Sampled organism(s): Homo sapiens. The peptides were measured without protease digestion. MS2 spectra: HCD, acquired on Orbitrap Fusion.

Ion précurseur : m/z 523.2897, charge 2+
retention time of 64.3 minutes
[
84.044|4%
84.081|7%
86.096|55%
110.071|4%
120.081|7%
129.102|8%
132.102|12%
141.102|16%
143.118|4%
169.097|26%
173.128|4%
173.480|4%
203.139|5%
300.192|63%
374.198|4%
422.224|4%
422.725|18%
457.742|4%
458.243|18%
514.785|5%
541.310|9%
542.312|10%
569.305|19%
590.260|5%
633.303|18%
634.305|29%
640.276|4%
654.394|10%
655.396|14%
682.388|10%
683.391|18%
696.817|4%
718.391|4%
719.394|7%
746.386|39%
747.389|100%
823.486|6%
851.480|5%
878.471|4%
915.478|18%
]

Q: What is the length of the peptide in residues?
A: The peptide is 9 residues long.

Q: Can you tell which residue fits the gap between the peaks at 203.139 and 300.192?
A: Observed 97.053, residue mass 97.053, matched to proline (P).

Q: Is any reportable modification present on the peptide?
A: Yes, the following: oxidation on M2.

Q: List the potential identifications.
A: RM[Oxidation]LSELPAL
Confidence: 0.99

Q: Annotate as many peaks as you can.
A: [(132.102, "y1"), (203.139, "y2"), (300.192, "y3"), (633.303, "b5"), (746.386, "b6"), (422.224, "b7++"), (457.742, "b8++"), (569.305, "b5-CH4SO"), (682.388, "b6-CH4SO"), (718.391, "a6"), (84.044, "Imm-E-H2O"), (86.096, "Imm-L/I")]